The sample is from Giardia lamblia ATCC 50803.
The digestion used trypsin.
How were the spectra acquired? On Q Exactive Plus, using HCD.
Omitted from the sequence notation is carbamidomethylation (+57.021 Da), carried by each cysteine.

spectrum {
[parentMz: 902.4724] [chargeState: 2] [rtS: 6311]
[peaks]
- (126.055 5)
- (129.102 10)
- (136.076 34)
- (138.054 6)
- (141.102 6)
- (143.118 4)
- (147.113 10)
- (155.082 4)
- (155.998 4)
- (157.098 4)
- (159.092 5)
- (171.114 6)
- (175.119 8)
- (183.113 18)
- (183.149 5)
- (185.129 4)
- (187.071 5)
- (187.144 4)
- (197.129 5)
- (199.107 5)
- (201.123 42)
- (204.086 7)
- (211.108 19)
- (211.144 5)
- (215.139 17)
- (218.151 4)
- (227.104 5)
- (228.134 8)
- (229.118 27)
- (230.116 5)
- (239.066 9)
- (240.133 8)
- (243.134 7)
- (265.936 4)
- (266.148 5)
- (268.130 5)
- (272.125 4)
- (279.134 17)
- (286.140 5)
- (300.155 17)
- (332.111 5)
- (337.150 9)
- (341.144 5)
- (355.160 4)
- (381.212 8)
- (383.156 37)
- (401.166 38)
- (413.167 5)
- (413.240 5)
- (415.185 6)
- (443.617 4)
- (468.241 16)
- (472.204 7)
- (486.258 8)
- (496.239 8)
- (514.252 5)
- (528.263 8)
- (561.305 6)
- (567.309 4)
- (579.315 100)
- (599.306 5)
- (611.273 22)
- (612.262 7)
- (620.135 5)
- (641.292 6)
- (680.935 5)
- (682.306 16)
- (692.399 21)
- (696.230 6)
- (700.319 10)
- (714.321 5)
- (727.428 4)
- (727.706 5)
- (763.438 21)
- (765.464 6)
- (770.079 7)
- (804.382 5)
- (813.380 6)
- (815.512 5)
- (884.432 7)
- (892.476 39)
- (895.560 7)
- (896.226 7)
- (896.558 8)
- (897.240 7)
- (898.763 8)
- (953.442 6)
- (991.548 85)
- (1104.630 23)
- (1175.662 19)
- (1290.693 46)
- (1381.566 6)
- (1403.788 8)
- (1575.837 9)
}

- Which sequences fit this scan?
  {"EVGDIDAIVEALPTYAK": "99%"}

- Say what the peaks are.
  {"y1": 147.113, "y2": 218.151, "y3": 381.212, "y5": 579.315, "y6": 692.399, "y7": 763.438, "y8": 892.476, "y9": 991.548, "y10": 1104.630, "y11": 1175.662, "y12": 1290.693, "y13": 1403.788, "y15": 1575.837, "b2": 229.118, "b3": 286.140, "b4": 401.166, "b5": 514.252, "b7": 700.319, "y1-H2O": 129.102, "y5-H2O": 561.305, "b2-H2O": 211.108, "b3-H2O": 268.130, "b4-H2O": 383.156, "b5-H2O": 496.239, "b6-H2O": 611.273, "b7-H2O": 682.306, "a2": 201.123, "a5": 486.258, "VG internal": 157.098, "PT-CO internal": 171.114, "LP-CO internal": 183.149, "AI internal": 185.129, "DA internal": 187.071, "PT internal": 199.107, "LP internal": 211.144, "VGD internal": 272.125, "IDA internal": 300.155, "IDAI internal": 413.240, "DIDA internal": 415.185, "Y immonium": 136.076}